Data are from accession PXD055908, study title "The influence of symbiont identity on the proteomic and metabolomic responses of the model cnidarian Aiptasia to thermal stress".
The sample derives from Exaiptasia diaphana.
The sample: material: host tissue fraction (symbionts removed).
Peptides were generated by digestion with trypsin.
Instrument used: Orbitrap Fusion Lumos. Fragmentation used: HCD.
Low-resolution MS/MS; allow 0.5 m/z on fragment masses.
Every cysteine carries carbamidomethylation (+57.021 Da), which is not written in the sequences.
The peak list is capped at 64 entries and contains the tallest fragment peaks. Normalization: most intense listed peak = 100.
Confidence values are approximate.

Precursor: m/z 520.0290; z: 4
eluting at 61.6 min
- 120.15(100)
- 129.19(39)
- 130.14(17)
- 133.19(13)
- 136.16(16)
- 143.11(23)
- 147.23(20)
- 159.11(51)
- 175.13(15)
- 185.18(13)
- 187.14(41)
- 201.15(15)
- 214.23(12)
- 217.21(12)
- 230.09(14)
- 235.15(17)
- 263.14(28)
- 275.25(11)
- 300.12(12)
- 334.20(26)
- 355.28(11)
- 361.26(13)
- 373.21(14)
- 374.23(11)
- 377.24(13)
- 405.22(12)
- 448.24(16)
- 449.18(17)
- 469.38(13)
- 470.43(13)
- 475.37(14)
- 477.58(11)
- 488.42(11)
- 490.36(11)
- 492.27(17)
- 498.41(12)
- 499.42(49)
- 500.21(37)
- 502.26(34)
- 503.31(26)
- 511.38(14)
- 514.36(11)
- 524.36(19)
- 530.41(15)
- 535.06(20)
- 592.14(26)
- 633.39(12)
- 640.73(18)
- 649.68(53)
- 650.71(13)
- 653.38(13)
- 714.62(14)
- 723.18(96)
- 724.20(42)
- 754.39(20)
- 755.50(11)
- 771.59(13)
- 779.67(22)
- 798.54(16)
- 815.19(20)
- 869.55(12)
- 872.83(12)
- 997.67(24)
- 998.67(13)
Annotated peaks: 120.15 Imm-F, 723.18 y13^2, 649.68 y12^2, 159.11 a2, 499.42 y9^2, 187.14 b2, 129.19 y1-H2O, 502.26 b5-H2O, 334.20 b3, 592.14 y11^2, 997.67 y9, 779.67 y14^2, 815.19 y15^2, 147.23 y1, 535.06 y10^2, 449.18 b4, 530.41 y5, 998.67 y9 13C, 771.59 y7, 633.39 b6, 872.83 y16^2, 275.25 y2
Interpretation: DAFDALFDNAPEKLGVVKK
Conf.: 0.99
Not ruled out: none close
Mass error: -1.1 ppm; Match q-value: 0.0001